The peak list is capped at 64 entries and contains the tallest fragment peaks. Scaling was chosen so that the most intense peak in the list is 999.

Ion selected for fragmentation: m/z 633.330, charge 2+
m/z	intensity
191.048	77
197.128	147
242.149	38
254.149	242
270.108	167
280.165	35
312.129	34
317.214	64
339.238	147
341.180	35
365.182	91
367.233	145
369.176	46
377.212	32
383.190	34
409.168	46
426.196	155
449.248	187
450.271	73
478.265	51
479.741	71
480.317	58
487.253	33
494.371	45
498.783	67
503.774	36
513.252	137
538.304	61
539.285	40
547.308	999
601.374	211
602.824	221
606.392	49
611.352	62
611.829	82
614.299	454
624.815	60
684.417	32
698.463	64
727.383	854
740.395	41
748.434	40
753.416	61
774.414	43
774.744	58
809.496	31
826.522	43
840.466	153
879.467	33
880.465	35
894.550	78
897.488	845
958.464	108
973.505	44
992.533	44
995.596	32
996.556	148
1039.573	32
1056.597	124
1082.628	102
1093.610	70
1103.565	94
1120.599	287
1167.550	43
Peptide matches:
#1 [Carbamyl]-EPVGILTSNHR 0.99
Mods: carbamylation on the N-terminus
Chemical formula: C53H88N18O18
Matched intensity: 64%
Protein match: Carnitine O-acetyltransferase (CRAT, P43155)
Position in protein: 246-256
Taxon: Homo sapiens
Order taken from the database: S8-R11
Explained peaks: 547.308 = y10++; 727.383 = y6; 897.488 = y8; 614.299 = y5; 254.149 = PVG internal; 449.248 = y8++; 270.108 = b2; 426.196 = b4; 840.466 = y7; 996.556 = y9; 197.128 = PV internal; 367.233 = PVGI internal; 513.252 = y4; 1093.610 = y10; 498.783 = y9++; 538.304 = y10-H2O++; 753.416 = b7; 624.815 = precursor-NH3++; 480.317 = PVGIL internal; 369.176 = b3; 539.285 = b5; 880.465 = y8-NH3; 341.180 = a3

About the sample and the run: Species: Homo sapiens. Protein digestion was performed with trypsin. The spectra were recorded with HCD fragmentation.